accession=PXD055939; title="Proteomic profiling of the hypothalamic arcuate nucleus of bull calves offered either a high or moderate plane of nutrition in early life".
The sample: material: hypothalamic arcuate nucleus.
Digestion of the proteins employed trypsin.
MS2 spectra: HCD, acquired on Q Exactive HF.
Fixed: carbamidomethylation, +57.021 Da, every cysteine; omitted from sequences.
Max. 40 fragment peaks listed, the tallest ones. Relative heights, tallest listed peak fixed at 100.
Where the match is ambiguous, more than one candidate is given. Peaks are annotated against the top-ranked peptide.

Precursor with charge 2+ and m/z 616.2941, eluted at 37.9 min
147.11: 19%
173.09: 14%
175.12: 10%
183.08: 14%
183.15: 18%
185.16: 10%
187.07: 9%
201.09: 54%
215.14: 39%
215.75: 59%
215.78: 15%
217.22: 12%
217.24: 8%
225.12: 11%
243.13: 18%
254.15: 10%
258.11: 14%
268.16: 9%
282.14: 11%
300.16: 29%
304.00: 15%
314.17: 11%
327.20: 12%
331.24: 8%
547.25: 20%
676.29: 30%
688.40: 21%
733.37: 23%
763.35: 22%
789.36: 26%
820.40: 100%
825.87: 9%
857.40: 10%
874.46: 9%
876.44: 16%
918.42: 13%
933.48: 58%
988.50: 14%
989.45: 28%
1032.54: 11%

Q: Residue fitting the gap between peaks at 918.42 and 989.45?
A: The spacing of 71.03 matches alanine (A), whose residue mass is 71.04.

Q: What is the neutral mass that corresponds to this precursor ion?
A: 1230.574 Da, which is the difference m/z − 1.00728 multiplied by 2.

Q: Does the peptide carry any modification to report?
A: No modification to report.

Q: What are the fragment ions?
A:
mz,ion
175.12,y1 +R
547.25,y4 +EEN
676.29,y5 +E
918.42,y7 +EL
989.45,y8 +A
243.13,b2 +EL
314.17,b3 +A
225.12,b2-18
215.14,a2

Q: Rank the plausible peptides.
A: ELAELEEENR (0.99)

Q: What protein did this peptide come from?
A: Sperm antigen with calponin homology and coiled-coil domains 1 (SPECC1, A0AAA9SIC7), residues 249 to 258.